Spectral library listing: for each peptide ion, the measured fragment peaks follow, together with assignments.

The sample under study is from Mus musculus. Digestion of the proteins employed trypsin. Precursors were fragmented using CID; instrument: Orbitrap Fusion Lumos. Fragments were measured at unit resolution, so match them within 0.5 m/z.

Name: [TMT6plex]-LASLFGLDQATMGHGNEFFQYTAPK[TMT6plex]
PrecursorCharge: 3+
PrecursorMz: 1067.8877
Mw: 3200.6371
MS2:
376.2 ... 12 <y1>
473.3 ... 100 <y2>
474.3 ... 23 <y2 13C>
501.4 ... 14 <b3>
544.3 ... 14 <y3>
614.4 ... 21 <b4>
645.4 ... 31 <y4>
761.4 ... 22 <b5>
762.4 ... 11 <b5 13C>
808.4 ... 32 <y5>
809.3 ... 15 <y5 13C>
818.4 ... 15 <b6>
822.7 ... 16
834.8 ... 26 <y12++>
836.3 ... 14 <b14++>
837.0 ... 13
865.6 ... 16
920.4 ... 15
922.3 ... 20 <b16++>
928.5 ... 15 <y14++>
931.7 ... 23 <b7>
936.3 ... 20 <y6>
979.2 ... 12 <y15++>
986.8 ... 54 <b17++>
1014.7 ... 13 <y16++>
1046.5 ... 72 <b8>
1047.5 ... 42 <b8 13C>
1050.2 ... 12
1051.5 ... 13
1053.8 ... 11
1056.4 ... 19
1057.2 ... 14
1083.6 ... 19 <y7>
1110.5 ... 11
1134.1 ... 32
1175.6 ... 11
1189.3 ... 13
1198.0 ... 77 <b20++>
1221.7 ... 23
1230.7 ... 17 <y8>
1245.7 ... 13 <b10>
1246.6 ... 11 <b10 13C>
1279.5 ... 33 <b21++>
1280.2 ... 17
1295.3 ... 16
1321.4 ... 47
1329.8 ... 21 <b22++>
1346.7 ... 18 <b11>
1348.0 ... 28
1356.8 ... 63
1359.5 ... 13 <y9>
1365.8 ... 56
1395.4 ... 14
1430.8 ... 19
1477.8 ... 12 <b12>
1478.7 ... 16
1514.7 ... 12
1523.5 ... 22
1524.5 ... 27
1530.9 ... 32 <y11>
1531.9 ... 32 <y11 13C>
1534.9 ... 17 <b13>
1535.8 ... 22
1725.9 ... 11
//
Reliability: 99%

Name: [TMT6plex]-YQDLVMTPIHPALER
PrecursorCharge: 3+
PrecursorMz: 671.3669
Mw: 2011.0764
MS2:
362.3 ... 18
375.5 ... 15
394.0 ... 14
425.0 ... 23
466.7 ... 47 <y8++>
467.3 ... 40
484.3 ... 15
490.5 ... 15
492.8 ... 21
510.2 ... 31
517.5 ... 40 <y9++>
518.7 ... 16
532.0 ... 15
540.9 ... 26 <b7++ or y14+++>
555.4 ... 12
569.7 ... 16
574.4 ... 24
583.5 ... 79
584.4 ... 21
585.2 ... 90 <y5>
586.2 ... 41 <y5 13C>
617.1 ... 15
636.2 ... 39 <b3>
637.2 ... 34
650.7 ... 37
651.8 ... 12
657.1 ... 35
662.4 ... 39
665.6 ... 84 <p-H2O+++>
683.3 ... 28
684.3 ... 33
689.4 ... 16
698.7 ... 13
700.4 ... 14
711.3 ... 50
714.7 ... 71 <b10++>
722.2 ... 33 <y6>
723.5 ... 15
728.8 ... 22
730.0 ... 42
749.3 ... 48 <b4>
750.2 ... 28 <b4 13C>
765.2 ... 26
786.4 ... 15
787.4 ... 15
833.4 ... 32
835.3 ... 13 <y7>
847.4 ... 42
848.4 ... 92 <b5>
849.2 ... 45 <b5 13C>
919.7 ... 61 <b14++>
932.4 ... 70 <y8>
933.4 ... 100
979.4 ... 24 <b6>
984.4 ... 14
985.5 ... 13
1028.4 ... 19
1029.5 ... 45
1030.3 ... 14
1033.7 ... 38
1034.4 ... 16
1063.6 ... 16
1081.0 ... 52
1165.4 ... 16
//
Reliability: 99%

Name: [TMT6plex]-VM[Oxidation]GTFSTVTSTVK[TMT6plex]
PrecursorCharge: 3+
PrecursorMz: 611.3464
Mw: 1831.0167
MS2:
376.3 ... 42 <y1>
377.2 ... 9 <y1 13C>
433.0 ... 2
467.8 ... 2
475.3 ... 16 <y2>
476.3 ... 10
497.3 ... 4
513.3 ... 3
514.2 ... 2
526.0 ... 13 <b8-H2O++ or y8++>
527.1 ... 2
535.0 ... 8
539.5 ... 2
546.6 ... 3
561.6 ... 2
562.3 ... 3
567.3 ... 2
573.2 ... 3
576.1 ... 14 <y3 or b9-H2O++>
577.2 ... 5
578.2 ... 3
579.0 ... 2
579.7 ... 8
585.5 ... 15 <b9++>
589.0 ... 2
589.8 ... 5
590.5 ... 20
591.3 ... 2
593.7 ... 6
595.8 ... 3
596.9 ... 3
597.7 ... 3
599.6 ... 100 <y9++>
600.4 ... 4
601.5 ... 2
602.7 ... 16
604.5 ... 3
605.6 ... 4
619.8 ... 4
627.5 ... 2
629.0 ... 3
637.1 ... 2
652.1 ... 2
661.7 ... 6
663.6 ... 6
664.7 ... 2
668.7 ... 7
670.7 ... 41
679.8 ... 7
708.5 ... 2
720.2 ... 85 <b12-H2O++>
721.7 ... 6
724.6 ... 2
729.2 ... 37 <b12++>
730.9 ... 2
741.2 ... 2
764.4 ... 6 <y5>
765.3 ... 3 <y5 13C>
776.1 ... 3
793.6 ... 2
838.5 ... 4
1068.4 ... 2
1069.5 ... 2
1109.1 ... 4
//
Reliability: 99%

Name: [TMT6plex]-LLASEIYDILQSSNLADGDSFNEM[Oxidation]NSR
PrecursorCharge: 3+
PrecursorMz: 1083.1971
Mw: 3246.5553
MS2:
523.3 ... 5 <y4>
624.3 ... 5
625.1 ... 5
652.3 ... 4 <y5>
680.7 ... 4
681.3 ... 5
743.3 ... 4 <b5>
766.2 ... 12 <y6>
767.1 ... 5 <y6 13C>
788.8 ... 10
856.4 ... 8 <b6>
857.5 ... 4 <b6 13C>
880.3 ... 4
913.4 ... 6 <y7>
936.9 ... 4
944.7 ... 4
945.9 ... 100 <b15++>
972.2 ... 4
973.1 ... 4
981.5 ... 11 <b16++>
984.3 ... 6
1000.3 ... 12 <y8>
1001.3 ... 12
1019.6 ... 5 <b7>
1020.5 ... 4 <b7 13C>
1021.8 ... 6
1038.8 ... 4
1045.2 ... 3
1051.2 ... 4
1053.7 ... 4
1056.0 ... 3
1062.1 ... 5
1066.0 ... 7
1070.6 ... 3
1071.7 ... 16
1115.3 ... 3 <y9>
1116.4 ... 4
1134.5 ... 10 <b8>
1135.5 ... 7 <b8 13C>
1155.6 ... 6
1172.6 ... 11 <y10>
1173.5 ... 7 <y10 13C>
1247.6 ... 14 <b9>
1248.7 ... 15
1269.2 ... 5
1270.3 ... 4
1287.5 ... 12 <y11>
1288.5 ... 14
1289.5 ... 3
1341.5 ... 6
1358.5 ... 11 <y12>
1359.5 ... 13
1360.7 ... 11
1361.8 ... 15
1363.0 ... 4
1363.8 ... 10
1437.0 ... 3
1488.9 ... 12 <b11>
1489.9 ... 11 <b11 13C>
1490.7 ... 4
1537.7 ... 3
1575.9 ... 4 <b12>
1576.9 ... 3 <b12 13C>
1586.8 ... 3
//
Reliability: 99%

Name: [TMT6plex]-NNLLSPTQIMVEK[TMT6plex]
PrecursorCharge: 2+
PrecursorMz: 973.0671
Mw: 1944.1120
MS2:
458.2 ... 14 <b2>
505.4 ... 14 <y2>
571.4 ... 27 <b3>
620.8 ... 40
684.3 ... 40 <b4>
719.2 ... 16
720.8 ... 17
735.5 ... 23 <y4>
737.2 ... 23
771.4 ... 45 <b5>
786.6 ... 39
790.3 ... 23
821.2 ... 19
830.0 ... 14
850.6 ... 45
866.9 ... 44
877.9 ... 23
879.8 ... 15
884.7 ... 14
886.4 ... 16
893.9 ... 23
903.4 ... 20
909.2 ... 18
914.5 ... 27
916.1 ... 30
919.0 ... 17
923.3 ... 43
927.4 ... 14
932.3 ... 17
934.5 ... 22
937.7 ... 16
941.0 ... 52
942.2 ... 21
943.0 ... 40
945.7 ... 15
949.9 ... 16
950.8 ... 15
951.4 ... 23 <b7-H2O>
952.1 ... 18
953.0 ... 14
954.4 ... 29
955.4 ... 41
957.0 ... 38
958.7 ... 29
959.5 ... 15 <y6-NH3>
960.5 ... 14
962.1 ... 16
964.1 ... 100 <p-H2O++>
1007.9 ... 37
1032.3 ... 18
1053.3 ... 23
1054.2 ... 14
1064.6 ... 15
1174.7 ... 57 <y8>
1261.6 ... 47 <y9>
1287.3 ... 21
1341.7 ... 14 <b10>
1345.2 ... 14
1374.7 ... 24 <y10>
1380.8 ... 21
1428.7 ... 19
1429.8 ... 15
1569.9 ... 14 <b12>
1787.1 ... 13
//
Reliability: 99%